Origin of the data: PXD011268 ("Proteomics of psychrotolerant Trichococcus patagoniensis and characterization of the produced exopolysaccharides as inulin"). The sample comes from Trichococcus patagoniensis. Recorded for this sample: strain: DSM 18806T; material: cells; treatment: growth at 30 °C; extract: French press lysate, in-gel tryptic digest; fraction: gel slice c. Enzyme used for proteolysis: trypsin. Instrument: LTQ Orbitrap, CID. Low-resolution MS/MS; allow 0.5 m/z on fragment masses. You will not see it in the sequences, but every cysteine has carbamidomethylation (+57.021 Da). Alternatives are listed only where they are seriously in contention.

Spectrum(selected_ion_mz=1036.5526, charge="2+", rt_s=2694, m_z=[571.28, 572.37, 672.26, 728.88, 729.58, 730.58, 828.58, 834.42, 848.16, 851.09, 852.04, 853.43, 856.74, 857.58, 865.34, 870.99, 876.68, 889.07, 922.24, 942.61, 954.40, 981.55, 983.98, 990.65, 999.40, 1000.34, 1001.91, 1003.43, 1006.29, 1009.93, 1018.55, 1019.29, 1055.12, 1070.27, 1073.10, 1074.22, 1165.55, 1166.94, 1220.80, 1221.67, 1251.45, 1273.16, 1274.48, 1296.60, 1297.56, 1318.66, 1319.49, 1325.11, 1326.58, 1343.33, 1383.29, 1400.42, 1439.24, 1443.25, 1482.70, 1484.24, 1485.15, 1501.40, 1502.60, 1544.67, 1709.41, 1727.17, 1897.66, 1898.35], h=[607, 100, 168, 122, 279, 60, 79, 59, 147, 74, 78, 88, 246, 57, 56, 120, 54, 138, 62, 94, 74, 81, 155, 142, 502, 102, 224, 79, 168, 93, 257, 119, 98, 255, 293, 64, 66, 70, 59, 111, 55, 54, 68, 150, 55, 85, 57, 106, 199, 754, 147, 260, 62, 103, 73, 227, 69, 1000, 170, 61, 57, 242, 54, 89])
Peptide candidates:
  EVMPATFLIAGNVGTPEAVR, confident
Modifications: none
Elemental formula: C92H150N24O28S
Theoretical neutral mass: 2071.0772 Da
Intensity explained: 55%
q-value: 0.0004
Protein: GMP reductase (guaC, A0A2T5IK28)
Taxon: Trichococcus patagoniensis
Neutral mass: 2071.091 Da
Order taken from the database: E1-V2, P4-A5, T6-F7, G11-V13, P16-V19
Peak assignments: y5 = 571.28, y6 = 672.26, y10 = 999.40, y11 = 1070.27, y13 = 1296.60, y15 = 1544.67, y17(2+) = 856.74, y18(2+) = 922.24, b8 = 889.07, b10 = 1073.10, b13 = 1343.33, b14 = 1400.42, b15 = 1501.40, b19 = 1897.66, y12-18 = 1165.55, b8-18 = 870.99, b14-17 = 1383.29, b17-18 = 1709.41, y5 isotope = 572.37, y10 isotope = 1000.34, b10 isotope = 1074.22, y13 isotope = 1297.56, b15 isotope = 1502.60